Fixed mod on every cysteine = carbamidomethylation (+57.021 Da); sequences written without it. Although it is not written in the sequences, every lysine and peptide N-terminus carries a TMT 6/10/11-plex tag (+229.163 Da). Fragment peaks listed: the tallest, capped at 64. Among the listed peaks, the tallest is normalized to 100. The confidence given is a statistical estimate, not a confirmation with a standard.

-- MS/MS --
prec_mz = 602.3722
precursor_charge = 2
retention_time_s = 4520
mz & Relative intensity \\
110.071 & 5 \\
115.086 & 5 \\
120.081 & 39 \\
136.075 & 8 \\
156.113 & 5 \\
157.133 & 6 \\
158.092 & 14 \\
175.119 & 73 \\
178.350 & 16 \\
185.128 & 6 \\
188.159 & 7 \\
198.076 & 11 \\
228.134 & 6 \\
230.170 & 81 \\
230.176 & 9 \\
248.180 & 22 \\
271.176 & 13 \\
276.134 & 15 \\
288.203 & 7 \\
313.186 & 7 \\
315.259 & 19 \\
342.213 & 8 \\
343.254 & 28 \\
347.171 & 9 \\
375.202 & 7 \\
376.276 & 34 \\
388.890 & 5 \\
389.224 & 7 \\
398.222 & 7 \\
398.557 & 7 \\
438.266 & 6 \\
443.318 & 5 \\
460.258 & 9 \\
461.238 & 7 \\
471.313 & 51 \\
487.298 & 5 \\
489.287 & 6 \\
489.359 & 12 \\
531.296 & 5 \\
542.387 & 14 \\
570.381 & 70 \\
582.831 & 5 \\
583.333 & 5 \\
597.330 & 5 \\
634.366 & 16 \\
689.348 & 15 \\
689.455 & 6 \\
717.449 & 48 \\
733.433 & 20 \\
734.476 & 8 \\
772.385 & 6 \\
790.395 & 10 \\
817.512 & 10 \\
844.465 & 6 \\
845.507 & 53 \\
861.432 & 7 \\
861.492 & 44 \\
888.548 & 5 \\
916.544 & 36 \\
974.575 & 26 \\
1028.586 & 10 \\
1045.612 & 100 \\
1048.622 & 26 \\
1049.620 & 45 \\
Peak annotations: [(120.081, "immonium F"), (157.133, "internal-AL-CO"), (158.092, "y1-NH3"), (175.119, "y1"), (185.128, "internal-AL"), (228.134, "internal-QV"), (230.170, "whole tag"), (271.176, "y2-NH3"), (276.134, "internal-FQ"), (288.203, "y2"), (313.186, "internal-QAL"), (315.259, "a1"), (342.213, "y3-NH3"), (343.254, "b1"), (347.171, "internal-FQA"), (375.202, "internal-QVF"), (443.318, "a2"), (460.258, "internal-FQAL"), (471.313, "b2"), (487.298, "y4"), (542.387, "a3"), (570.381, "b3"), (634.366, "y5"), (689.455, "a4"), (717.449, "b4"), (733.433, "y6"), (817.512, "a5"), (844.465, "y7-NH3"), (845.507, "b5"), (861.492, "y7"), (888.548, "a6"), (916.544, "b6")]
Sequence: LQVFQALR
Match probability: 99%
Alternatives: n/a
PTMs: only the fixed ones
Molecular formula: C53[13C]4H95N14[15N]O13
Precursor error: -3.3 ppm
Share of listed intensity explained: 62%
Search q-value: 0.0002
Protein: GDH/6PGL endoplasmic bifunctional protein (H6PD, O95479)
Location: 294-301
Neutral mass: 1202.730 Da
Residues the ladder does not order: none

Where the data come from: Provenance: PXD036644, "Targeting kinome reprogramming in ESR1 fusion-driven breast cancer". Species in the dataset: Homo sapiens and Mus musculus. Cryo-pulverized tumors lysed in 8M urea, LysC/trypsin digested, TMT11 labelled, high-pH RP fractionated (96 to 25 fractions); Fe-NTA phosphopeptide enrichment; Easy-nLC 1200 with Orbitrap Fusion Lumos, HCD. Experimental condition: material: patient-derived xenograft tumor; clinical group: ER-positive breast cancer; fraction: 05. The protease here was trypsin. The fragments were produced by HCD.